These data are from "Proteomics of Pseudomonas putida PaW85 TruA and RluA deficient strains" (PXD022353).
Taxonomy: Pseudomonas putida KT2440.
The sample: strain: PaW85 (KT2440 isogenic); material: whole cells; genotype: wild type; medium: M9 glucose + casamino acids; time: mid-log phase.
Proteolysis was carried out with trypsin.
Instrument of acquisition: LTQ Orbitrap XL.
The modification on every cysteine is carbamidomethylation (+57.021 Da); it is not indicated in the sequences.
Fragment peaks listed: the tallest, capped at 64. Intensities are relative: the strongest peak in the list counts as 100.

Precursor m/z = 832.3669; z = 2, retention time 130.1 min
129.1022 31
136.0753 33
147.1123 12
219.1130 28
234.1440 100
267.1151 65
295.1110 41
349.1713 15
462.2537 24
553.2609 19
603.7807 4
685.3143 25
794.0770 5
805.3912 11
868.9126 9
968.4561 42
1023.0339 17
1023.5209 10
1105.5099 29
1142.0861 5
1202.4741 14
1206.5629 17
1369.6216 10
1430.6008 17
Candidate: YMYTHYDLDLDSK - 99%
Elemental formula: C75H106N16O25S
Share of listed intensity explained: 87%
Bonds covered: 9 of 12
Order not fixed by the main ion series: Y1-M2, D7-D9
Fragment annotation:
129.1022 y1-H2O
136.0753 imm. Y
147.1123 y1
234.1440 y2
267.1151 a2
295.1110 b2
349.1713 y3
462.2537 y4
553.2609 y9 2+
603.7807 y10 2+
685.3143 y11 2+
805.3912 y7
968.4561 y8
1105.5099 y9
1202.4741 b9
1206.5629 y10
1369.6216 y11
1430.6008 b11